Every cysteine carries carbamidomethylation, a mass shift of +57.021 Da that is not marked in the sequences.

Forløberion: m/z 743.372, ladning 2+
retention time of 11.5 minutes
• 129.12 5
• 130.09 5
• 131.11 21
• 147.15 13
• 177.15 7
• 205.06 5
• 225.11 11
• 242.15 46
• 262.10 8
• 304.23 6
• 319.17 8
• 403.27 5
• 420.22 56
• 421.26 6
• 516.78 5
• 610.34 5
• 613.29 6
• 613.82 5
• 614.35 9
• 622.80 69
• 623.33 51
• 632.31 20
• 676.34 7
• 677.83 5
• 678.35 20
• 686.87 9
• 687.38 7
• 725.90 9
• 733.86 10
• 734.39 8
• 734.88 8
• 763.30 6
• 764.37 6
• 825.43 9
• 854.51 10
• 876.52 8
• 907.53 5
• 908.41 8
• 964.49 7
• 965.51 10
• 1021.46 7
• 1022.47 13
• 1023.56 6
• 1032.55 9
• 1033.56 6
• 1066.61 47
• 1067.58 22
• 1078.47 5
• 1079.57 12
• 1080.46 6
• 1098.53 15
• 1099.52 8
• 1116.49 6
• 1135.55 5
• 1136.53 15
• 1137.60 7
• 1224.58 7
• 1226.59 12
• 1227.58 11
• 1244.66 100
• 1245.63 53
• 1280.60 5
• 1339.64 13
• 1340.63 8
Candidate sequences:
1) IQPDRPFPDTGDK (0.99)
Theoretical neutral mass: 1484.7260 Da | Explained intensity: 64% | From protein: Exosome complex component Rrp42 (rrp42, A9A5D0) | Protein positions: 65-77 | Order taken from the database: P3-D4, P6-F7, P8-D9
Fragment assignments: 129.12 = y1-H2O, 130.09 = y1-NH3, 147.15 = y1, 225.11 = b2-NH3, 242.15 = b2, 262.10 = y2, 319.17 = y3, 403.27 = y4-NH3, 420.22 = y4, 421.26 = y4 isotope, 516.78 = y9++, 610.34 = b5, 613.82 = y11-H2O++, 614.35 = y6-H2O, 622.80 = y11++, 632.31 = y6, 677.83 = y12-H2O++, 686.87 = y12++, 734.39 = precursor-H2O++, 854.51 = b7, 876.52 = y8, 1032.55 = y9, 1033.56 = y9 isotope, 1066.61 = b9, 1067.58 = b9 isotope, 1224.58 = b11, 1226.59 = y11-H2O, 1244.66 = y11, 1245.63 = y11 isotope, 1339.64 = b12, 1340.63 = b12 isotope

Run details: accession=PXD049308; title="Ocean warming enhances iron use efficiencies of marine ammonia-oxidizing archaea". Sample origin: Nitrosopumilus maritimus SCM1. The study asks how growth temperature and iron availability interact to shape iron requirements and iron use efficiency in the marine ammonia-oxidizing archaeon Nitrosopumilus maritimus SCM1. Cultures were grown at 23, 27 and 32 °C under low-iron (250 nM) and high-iron (1.25 µM) conditions, and whole-cell proteomes were compared. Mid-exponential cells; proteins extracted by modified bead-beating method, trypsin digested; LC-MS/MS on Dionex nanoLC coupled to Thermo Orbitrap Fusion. Experimental condition: strain: SCM1; material: whole cells; medium: trace metal clean medium with 1 mM ammonia. Cleavage enzyme: trypsin. Spectra from Orbitrap Fusion. Fragment m/z values are accurate only to about 0.5.